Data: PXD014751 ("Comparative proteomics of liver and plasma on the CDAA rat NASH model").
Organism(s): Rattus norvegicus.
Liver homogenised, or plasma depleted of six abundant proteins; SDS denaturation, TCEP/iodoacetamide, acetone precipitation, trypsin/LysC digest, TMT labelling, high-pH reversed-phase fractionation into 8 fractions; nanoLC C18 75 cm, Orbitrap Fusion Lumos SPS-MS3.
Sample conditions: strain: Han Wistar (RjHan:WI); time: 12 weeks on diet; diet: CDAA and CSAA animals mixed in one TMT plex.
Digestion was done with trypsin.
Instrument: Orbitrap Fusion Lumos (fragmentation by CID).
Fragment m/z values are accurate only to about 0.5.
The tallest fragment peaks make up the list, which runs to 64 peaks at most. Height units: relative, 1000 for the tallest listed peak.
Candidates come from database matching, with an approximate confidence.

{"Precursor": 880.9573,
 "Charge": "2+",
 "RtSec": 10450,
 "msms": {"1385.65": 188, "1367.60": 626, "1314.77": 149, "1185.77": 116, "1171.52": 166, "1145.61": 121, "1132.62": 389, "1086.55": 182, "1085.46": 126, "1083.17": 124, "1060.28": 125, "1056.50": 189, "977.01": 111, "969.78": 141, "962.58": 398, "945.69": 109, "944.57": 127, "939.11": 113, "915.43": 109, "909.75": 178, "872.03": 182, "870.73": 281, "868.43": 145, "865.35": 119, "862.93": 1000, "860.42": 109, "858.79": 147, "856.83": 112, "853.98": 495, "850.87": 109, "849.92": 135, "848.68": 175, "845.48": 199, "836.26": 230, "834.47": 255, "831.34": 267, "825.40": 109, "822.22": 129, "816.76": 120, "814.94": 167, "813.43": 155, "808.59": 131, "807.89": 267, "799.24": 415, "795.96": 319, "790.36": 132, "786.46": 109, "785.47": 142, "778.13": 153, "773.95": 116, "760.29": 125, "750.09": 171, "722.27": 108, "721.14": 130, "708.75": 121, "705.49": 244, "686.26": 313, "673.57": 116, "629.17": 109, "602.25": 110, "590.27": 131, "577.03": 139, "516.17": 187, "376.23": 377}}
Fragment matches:
376.23  y1+
590.27  y3+
705.49  y4+
834.47  y5+
962.58  y6+
1132.62  y8+
795.96  y12++
516.17  b5+
629.17  b6+
686.26  b7+
799.24  b8+
1056.50  b10+
1171.52  b11+
1385.65  b13+
1367.60  b13-H2O+
872.03  precursor-H2O++
Interpretation: [Acetyl]-AGSEELGLQEDTLK[TMT6plex] - 99%
Elemental formula: C72[13C]4H126N17[15N]O29 | Calculated monoisotopic mass: 1759.9043 Da | Error: -2.4 ppm | Matched intensity: 36% | Bond coverage: 9 of 13 | From protein: BCL2-like 12 (Proline rich) (Predicted) (Bcl2l12, A6JAV1) | Position in protein: 2-15 | Neutral mass: 1759.900 Da